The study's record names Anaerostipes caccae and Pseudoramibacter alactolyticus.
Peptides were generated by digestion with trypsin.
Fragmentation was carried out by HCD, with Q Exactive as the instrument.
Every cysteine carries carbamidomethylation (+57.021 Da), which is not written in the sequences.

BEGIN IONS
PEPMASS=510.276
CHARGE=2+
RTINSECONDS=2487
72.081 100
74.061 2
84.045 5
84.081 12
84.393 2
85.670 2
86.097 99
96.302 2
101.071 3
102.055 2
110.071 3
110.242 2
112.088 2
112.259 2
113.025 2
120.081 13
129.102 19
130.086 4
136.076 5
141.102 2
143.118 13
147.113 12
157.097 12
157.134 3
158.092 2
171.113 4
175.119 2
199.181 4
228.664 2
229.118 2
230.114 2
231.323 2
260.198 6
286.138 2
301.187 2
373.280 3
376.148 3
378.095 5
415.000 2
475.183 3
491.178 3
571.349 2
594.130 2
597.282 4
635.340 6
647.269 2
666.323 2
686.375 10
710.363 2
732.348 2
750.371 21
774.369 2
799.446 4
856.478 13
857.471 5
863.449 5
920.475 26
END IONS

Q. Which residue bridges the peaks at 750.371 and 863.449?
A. The gap equals 113.078 and corresponds to leucine or isoleucine (L/I), which has a residue mass of 113.084.

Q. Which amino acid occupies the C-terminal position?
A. It is lysine (K).

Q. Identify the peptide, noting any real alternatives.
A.
1) VGIDM(ox)DLLK: 99%

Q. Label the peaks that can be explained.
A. {"imm(V)": 72.081, "imm(K-NH3)": 84.081, "imm(L/I)": 86.097, "a2": 129.102, "y1-NH3": 130.086, "internal-GI-CO": 143.118, "y1": 147.113, "b2": 157.097, "internal-GI": 171.113, "internal-ID": 229.118, "y2": 260.198, "internal-GID": 286.138, "y3": 373.280, "internal-DM(ox)D": 378.095, "internal-IDM(ox)D": 491.178, "y5": 635.340, "b6": 647.269, "y6-CH4SO": 686.375, "y6-H2O": 732.348, "y6": 750.371, "y8-CH4SO": 856.478, "y7": 863.449, "y8": 920.475}

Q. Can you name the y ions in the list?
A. y1, y2, y3, y5, y6, y7 and y8.